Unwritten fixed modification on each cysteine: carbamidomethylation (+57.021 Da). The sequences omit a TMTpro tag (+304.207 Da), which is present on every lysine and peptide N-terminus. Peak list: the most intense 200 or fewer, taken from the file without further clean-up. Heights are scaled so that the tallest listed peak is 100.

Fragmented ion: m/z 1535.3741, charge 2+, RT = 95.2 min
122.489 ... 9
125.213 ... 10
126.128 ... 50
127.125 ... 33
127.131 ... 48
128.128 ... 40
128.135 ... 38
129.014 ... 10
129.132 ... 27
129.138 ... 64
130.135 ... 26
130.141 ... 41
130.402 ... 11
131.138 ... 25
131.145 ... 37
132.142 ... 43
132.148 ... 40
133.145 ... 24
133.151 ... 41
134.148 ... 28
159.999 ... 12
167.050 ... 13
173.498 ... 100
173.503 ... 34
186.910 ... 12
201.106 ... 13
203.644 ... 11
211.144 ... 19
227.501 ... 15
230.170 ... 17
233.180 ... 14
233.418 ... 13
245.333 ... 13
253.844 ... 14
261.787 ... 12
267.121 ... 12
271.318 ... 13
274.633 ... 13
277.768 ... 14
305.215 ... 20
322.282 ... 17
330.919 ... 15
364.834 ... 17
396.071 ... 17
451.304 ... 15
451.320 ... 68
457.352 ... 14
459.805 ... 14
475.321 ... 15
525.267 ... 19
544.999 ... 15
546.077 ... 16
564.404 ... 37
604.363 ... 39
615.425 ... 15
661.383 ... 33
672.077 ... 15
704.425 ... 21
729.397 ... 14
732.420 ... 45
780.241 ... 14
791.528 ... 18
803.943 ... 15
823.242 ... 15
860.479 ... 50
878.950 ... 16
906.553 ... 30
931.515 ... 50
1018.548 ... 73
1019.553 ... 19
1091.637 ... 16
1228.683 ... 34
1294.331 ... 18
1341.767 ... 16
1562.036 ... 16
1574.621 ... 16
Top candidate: GIEGAQASPLIPGAGEIINADNIIK
Assignment confidence: very high
Modified residues: only the fixed ones
Chemical formula: C124[13C]14H231N31[15N]4O42
Calculated mass: 3068.7367 Da
Matched intensity: 64%
Backbone bonds with an ion: 14 of 24
Organism: Rattus norvegicus
Observed mass: 3068.734 Da
Interpreted peaks:
  451.32 y1
  564.40 y2
  791.53 y4
  906.55 y5
  1091.64 y7
  475.32 b2
  604.36 b3
  661.38 b4
  732.42 b5
  860.48 b6
  931.52 b7
  1018.55 b8
  1228.68 b10
  1341.77 b11
  704.43 a5
  211.14 internal PL
  525.27 internal PGAGEI
  305.22 cleaved tag
  126.13 reporter ion
  127.13 reporter ion
  127.13 reporter ion
  128.13 reporter ion
  128.14 reporter ion
  129.13 reporter ion
  129.14 reporter ion
  130.14 reporter ion
  130.14 reporter ion
  131.14 reporter ion
  131.15 reporter ion
  132.14 reporter ion
  132.15 reporter ion
  133.15 reporter ion
  133.15 reporter ion
  134.15 reporter ion
  1019.55 b8 iso1

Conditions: The biological source of the sample is Rattus norvegicus. Conditions of this sample: material: whole brain. Peptides were produced with trypsin as the protease. The spectra come from Orbitrap Fusion, and fragmentation was by HCD.